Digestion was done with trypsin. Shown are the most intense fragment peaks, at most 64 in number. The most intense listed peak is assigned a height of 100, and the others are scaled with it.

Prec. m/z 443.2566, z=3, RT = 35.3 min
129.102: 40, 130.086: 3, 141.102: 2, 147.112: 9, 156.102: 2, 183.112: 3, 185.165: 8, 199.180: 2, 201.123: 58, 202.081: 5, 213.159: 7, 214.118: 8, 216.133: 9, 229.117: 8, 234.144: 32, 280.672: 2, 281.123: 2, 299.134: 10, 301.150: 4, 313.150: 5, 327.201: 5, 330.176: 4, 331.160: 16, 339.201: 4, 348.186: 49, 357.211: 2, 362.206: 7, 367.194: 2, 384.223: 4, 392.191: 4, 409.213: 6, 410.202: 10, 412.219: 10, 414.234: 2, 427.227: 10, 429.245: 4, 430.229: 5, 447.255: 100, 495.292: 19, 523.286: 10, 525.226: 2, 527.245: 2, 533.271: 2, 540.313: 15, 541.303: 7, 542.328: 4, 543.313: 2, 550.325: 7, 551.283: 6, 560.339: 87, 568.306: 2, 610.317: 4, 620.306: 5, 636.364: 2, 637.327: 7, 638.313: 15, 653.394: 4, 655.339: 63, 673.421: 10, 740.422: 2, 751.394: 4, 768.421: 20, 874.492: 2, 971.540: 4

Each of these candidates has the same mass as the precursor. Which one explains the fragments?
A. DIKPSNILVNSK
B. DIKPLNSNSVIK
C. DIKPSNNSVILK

A
Matches (b and y ions) = 14 for A, 9 for B and 9 for C.

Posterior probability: 0.99
Annotated peaks: 447.255 [y4+]; 560.339 [y5+]; 655.339 [b6+]; 201.123 [a2+]; 348.186 [y3+]; 129.102 [y1-H2O+]; 234.144 [y2+]; 768.421 [b7+]; 331.160 [y3-NH3+]; 638.313 [b6-NH3+]; 299.134 [internal PSN]; 673.421 [y6+]; 523.286 [b5-H2O+]; 412.219 [internal PSNI]; 427.227 [internal KPSN]; 147.112 [y1+]; 216.133 [y2-H2O+]; 229.117 [b2+]; 185.165 [internal LV-CO]; 214.118 [internal VN]; 550.325 [y10++]; 637.327 [b6-H2O+]; 213.159 [internal LV]; 430.229 [y4-NH3+]; 327.201 [internal LVN]; 202.081 [internal SN]; 429.245 [y4-H2O+]; 751.394 [b7-NH3+]; 971.540 [y9+]; 330.176 [y3-H2O+]; 339.201 [b3-H2O+]; 301.150 [internal VNS]; 542.328 [y5-H2O+]; 130.086 [y1-NH3+]; 874.492 [y8+]; 740.422 [a7+]; 357.211 [b3+]; 281.123 [internal PSN-H2O]; 280.672 [y5++]; 543.313 [y5-NH3+]; 414.234 [internal LVNS]